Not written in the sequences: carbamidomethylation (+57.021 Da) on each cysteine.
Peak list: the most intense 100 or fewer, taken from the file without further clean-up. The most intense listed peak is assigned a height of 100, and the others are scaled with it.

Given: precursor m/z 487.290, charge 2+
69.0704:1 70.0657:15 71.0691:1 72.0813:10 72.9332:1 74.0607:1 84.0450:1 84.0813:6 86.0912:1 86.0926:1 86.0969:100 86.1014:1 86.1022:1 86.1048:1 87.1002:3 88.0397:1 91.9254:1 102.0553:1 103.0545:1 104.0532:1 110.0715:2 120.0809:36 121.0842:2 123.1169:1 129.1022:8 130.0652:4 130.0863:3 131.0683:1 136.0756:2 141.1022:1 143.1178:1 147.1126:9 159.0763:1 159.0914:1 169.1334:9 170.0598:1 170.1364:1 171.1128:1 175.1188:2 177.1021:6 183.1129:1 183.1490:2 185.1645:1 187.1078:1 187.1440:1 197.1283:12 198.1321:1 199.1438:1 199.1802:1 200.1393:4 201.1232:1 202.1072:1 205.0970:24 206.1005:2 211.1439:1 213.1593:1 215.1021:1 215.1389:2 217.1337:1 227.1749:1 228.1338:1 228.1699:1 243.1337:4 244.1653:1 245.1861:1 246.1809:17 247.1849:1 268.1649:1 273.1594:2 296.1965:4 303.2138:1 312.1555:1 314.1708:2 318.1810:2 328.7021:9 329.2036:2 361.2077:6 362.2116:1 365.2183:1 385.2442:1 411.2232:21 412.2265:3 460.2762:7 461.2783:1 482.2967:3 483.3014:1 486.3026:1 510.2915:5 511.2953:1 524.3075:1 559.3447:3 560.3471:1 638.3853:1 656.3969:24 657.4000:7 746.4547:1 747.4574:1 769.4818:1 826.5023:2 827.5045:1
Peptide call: FGLPVVDVK
Certainty: firm, 99%
Modifications: none | Chemical formula: C47H76N10O12 | Calculated mass: 972.5644 Da | Explained intensity: 86% | Backbone bonds with an ion: 8 of 8 | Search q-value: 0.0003
Fragment matches: Imm-L/I at 86.0969, Imm-F at 120.0809, b2 at 205.0970, y6 at 656.3969, int. PVVD at 411.2232, y2 at 246.1809, Imm-P at 70.0657, int. PV at 197.1283, Imm-V at 72.0813, int. PV-CO at 169.1334, y6++ at 328.7021, y1 at 147.1126, y1-H2O at 129.1022, y6 iso1 at 657.4000, y4 at 460.2762, a2 at 177.1021, Imm-K-NH3 at 84.0813, y3 at 361.2077, int. PVVDV at 510.2915, int. PVV at 296.1965, int. PVVD iso1 at 412.2265, y5 at 559.3447, y1-NH3 at 130.0863, y6++ iso1 at 329.2036, y8 at 826.5023, b2 iso1 at 206.1005, Imm-F iso1 at 121.0842, int. VVD at 314.1708, b3 at 318.1810, int. LP-CO at 183.1490, int. GL-CO at 143.1178, y2-H2O at 228.1699, y2 iso1 at 247.1849, int. LP at 211.1439, Imm-D at 88.0397, y4 iso1 at 461.2783, int. PV iso1 at 198.1321, int. PV-CO iso1 at 170.1364, y7 at 769.4818, int. VD at 215.1021, y8 iso1 at 827.5045, y3 iso1 at 362.2116, int. GL at 171.1128, int. PVVDV iso1 at 511.2953, int. VD-CO at 187.1078, y5 iso1 at 560.3471, Imm-P iso1 at 71.0691, int. GLP at 268.1649, y7++ at 385.2442, int. VV at 199.1438, y6-H2O at 638.3853

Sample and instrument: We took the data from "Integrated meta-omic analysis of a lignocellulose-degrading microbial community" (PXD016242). Sample conditions: organism: SEM1b microbial consortium (Ruminiclostridium thermocellum, Coprothermobacter proteolyticus, Methanothermobacter thermautotrophicus and others); material: cells from culture; medium: spruce cellulose medium; time: 13 h. The digesting enzyme was trypsin. How were the spectra acquired? On Q Exactive, using HCD.